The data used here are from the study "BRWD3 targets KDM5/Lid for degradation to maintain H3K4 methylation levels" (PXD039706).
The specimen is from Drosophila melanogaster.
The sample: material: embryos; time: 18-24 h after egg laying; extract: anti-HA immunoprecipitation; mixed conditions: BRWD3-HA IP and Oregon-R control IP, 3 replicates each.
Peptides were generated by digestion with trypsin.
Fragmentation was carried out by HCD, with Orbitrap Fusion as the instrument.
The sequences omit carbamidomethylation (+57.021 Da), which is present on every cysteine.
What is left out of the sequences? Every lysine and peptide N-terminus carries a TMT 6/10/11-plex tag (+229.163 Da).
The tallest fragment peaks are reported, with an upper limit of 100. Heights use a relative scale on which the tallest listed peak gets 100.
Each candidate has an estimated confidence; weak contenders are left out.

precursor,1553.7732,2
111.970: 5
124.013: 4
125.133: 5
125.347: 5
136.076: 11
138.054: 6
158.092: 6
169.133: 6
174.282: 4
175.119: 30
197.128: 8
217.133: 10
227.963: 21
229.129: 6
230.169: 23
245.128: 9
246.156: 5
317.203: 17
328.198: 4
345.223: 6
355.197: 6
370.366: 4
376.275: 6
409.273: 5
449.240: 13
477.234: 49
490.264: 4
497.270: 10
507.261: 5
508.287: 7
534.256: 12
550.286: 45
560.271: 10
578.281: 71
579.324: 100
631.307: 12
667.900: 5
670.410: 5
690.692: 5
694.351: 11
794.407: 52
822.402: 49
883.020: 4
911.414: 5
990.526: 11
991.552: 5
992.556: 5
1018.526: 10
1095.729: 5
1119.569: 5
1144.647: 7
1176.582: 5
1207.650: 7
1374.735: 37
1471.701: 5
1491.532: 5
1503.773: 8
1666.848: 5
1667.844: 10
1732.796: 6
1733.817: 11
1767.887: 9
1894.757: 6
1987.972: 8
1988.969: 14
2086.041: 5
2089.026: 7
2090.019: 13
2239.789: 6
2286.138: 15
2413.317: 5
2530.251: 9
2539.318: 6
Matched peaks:
- imm(Y), 136.076
- y1-NH3, 158.092
- int. PV-CO, 169.133
- y1, 175.119
- int. PV, 197.128
- int. PF-CO, 217.133
- y2-NH3, 229.129
- whole tag, 230.169
- int. PF, 245.128
- y2, 246.156
- b1, 317.203
- y3-NH3, 328.198
- y3, 345.223
- int. PVTG, 355.197
- a2, 449.240
- b2, 477.234
- int. PASQL, 497.270
- y4, 508.287
- a3, 550.286
- b3-H2O, 560.271
- b3, 578.281
- y5, 579.324
- y6, 694.351
- a5, 794.407
- b5, 822.402
- a7, 990.526
- y9, 991.552
- y9 iso1, 992.556
- b7, 1018.526
- b8, 1119.569
- b9, 1176.582
- y13, 1374.735
- y14, 1503.773
- y15, 1666.848
- y15 iso1, 1667.844
- b13, 1732.796
- y16, 1767.887
- y18, 1987.972
- y18 iso1, 1988.969
- y19, 2089.026
- y19 iso1, 2090.019
Rank 1: SCTPFPVTGYTYEPASQLALDAYVAR (99%)
Molecular formula: C138[13C]4H213N32[15N]O43S; Matched intensity: 77%; Bonds covered: 18 of 25; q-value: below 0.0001; From protein: Uncharacterized protein CG45076 (CG45076, C0HK92); Protein positions: 228-253; Neutral mass: 3105.532 Da